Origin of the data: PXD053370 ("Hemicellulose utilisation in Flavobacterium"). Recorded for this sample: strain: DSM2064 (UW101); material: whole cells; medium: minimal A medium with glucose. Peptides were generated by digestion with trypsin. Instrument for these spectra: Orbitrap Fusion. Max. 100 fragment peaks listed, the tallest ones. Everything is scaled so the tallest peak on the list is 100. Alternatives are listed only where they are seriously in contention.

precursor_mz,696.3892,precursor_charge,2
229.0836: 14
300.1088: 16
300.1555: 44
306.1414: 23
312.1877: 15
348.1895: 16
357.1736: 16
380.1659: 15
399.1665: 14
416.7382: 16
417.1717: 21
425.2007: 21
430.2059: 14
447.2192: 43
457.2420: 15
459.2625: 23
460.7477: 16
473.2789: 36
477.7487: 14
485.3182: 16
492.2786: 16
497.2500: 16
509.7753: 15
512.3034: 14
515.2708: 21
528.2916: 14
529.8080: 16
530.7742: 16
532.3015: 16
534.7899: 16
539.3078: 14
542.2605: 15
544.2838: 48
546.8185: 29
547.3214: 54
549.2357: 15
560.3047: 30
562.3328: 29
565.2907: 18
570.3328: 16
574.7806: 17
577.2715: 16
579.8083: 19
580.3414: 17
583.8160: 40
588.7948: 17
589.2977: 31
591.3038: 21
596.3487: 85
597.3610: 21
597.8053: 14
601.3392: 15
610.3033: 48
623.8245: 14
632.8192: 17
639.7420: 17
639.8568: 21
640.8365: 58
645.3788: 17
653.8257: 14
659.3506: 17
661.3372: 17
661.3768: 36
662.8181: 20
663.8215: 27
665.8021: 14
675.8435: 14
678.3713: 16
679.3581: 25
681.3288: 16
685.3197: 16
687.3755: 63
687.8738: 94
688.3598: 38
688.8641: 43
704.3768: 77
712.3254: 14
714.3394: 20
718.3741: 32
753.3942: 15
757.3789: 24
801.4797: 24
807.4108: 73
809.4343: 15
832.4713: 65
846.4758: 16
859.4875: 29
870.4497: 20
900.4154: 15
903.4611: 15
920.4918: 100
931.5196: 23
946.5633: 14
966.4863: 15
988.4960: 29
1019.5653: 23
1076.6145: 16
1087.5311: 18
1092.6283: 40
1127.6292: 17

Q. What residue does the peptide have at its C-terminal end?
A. Lysine, K.

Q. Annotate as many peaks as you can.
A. 591.3038 y5, 704.3768 y6 +L, 832.4713 y7 +K, 416.7382 y7 2+, 473.2789 y8 2+ +L, 1092.6283 y9 +F, 546.8185 y9 2+, 596.3487 y10 2+ +V, 300.1555 b3 +AEV, 447.2192 b4 +F, 560.3047 b5 +L, 801.4797 b7 +KL, 579.8083 b10 2+ +EEV, 687.3755 precursor-H2O 2+, 687.8738 precursor-NH3 2+

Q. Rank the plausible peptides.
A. AEVFLKLEEVSK (prob. 99%)

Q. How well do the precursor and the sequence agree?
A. The calculated m/z equals 696.3927; accordingly, the error equals -5.0 ppm.

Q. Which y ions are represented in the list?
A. y5, y6, y7, y8, y9 and y10.